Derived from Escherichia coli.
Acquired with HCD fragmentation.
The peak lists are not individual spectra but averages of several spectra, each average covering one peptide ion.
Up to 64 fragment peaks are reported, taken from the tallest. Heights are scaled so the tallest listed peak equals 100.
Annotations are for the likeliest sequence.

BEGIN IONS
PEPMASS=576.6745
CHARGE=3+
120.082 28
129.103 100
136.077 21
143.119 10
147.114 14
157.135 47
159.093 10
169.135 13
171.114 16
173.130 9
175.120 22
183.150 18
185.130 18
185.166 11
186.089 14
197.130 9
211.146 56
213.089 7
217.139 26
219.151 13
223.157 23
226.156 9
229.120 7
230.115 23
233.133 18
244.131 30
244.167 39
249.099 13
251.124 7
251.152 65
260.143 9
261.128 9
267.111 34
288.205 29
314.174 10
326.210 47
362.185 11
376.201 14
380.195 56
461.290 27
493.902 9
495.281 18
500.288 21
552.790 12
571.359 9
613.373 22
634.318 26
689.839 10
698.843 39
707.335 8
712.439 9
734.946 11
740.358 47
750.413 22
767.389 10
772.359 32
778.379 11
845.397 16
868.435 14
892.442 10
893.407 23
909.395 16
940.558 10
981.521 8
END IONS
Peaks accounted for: {"y1 +K": 147.11, "y2 +P": 244.17, "y6": 500.29, "y7 +I": 613.37, "y8 +V": 712.44, "y10 +DL": 940.56, "y15^2+": 734.95, "b2 +MK": 260.14, "y1-18": 129.10, "y2-18": 226.16}
Best match: MKTVTVKDLVIGAGAPK
Match confidence: 90%
Matched intensity: 18%
Bond coverage: 7 of 16
Stretches of unproven order: M1-K2, T3-K7, D8-L9, G12-A15